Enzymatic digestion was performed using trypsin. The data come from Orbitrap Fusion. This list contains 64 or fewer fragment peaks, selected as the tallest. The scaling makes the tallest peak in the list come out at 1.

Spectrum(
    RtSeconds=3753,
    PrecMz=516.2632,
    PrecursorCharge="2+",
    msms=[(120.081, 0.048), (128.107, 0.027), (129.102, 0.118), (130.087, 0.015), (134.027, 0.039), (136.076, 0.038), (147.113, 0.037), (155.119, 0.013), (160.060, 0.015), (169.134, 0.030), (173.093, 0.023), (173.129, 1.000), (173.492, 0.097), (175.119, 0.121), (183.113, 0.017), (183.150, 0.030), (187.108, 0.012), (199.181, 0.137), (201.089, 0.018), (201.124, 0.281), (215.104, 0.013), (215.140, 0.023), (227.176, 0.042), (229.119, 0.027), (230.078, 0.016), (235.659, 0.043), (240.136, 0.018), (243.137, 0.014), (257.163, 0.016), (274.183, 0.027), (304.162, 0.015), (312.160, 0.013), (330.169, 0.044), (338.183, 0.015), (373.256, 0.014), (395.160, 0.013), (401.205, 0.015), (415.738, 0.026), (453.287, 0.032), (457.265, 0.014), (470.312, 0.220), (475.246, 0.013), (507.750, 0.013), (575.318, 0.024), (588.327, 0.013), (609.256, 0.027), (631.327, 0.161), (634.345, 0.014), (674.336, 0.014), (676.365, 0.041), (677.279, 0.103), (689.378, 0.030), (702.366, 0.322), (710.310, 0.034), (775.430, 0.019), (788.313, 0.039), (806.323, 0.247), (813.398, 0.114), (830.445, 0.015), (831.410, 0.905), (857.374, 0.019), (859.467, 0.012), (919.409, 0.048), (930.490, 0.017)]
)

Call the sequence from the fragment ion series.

Given a precursor m/z of 516.2632 and a charge of 2+, the neutral mass equals 1030.512 Da.

y ladder, starting at 19.018 for water plus a proton, read from the C-terminus:
y1 175.119: +156.101 = R
y3 373.256: +198.137 = a mass that would fit V + V
y4 470.312: +97.056 = P
y5 631.327: +161.015 = C(+58.01)
y6 702.366: +71.039 = A
y7 831.410: +129.044 = E
y8 930.490: +99.080 = V
From the last y ion up to MH+: 101.03 = T

b series | from N-terminus | start H+ (1.007):
b2 201.124: +200.117 = a gap (could be L/I + S, or T + V, in either order)
b3 330.169: +129.045 = E
b4 401.205: +71.036 = A

Together the steps give TVEAC[Carboxymethyl]P<gap 198.137>R, with each open stretch written as its mass.

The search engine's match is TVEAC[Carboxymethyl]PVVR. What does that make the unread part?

VV accounts for the 198.137 gap (calc. 198.137).
The whole peptide comes to 1030.512 Da, against 1030.512 measured.

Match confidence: high, 99%
Assigned peaks: 173.093 -> internal-EA-CO; 173.129 -> a2; 175.119 -> y1; 183.113 -> b2-H2O; 201.089 -> internal-EA; 201.124 -> b2; 229.119 -> internal-VE; 235.659 -> y4++; 257.163 -> y2-NH3; 312.160 -> b3-H2O; 330.169 -> b3; 373.256 -> y3; 401.205 -> b4; 453.287 -> y4-NH3; 470.312 -> y4; 507.750 -> precursor-NH3++; 631.327 -> y5; 702.366 -> y6; 813.398 -> y7-H2O; 831.410 -> y7; 930.490 -> y8
Apparently also in the isolation window: SSFTVDC[Carboxymethyl]SK [z=2] - 147.113 -> y1; 395.160 -> y3; 609.256 -> y5; 710.310 -> y6; 857.374 -> y7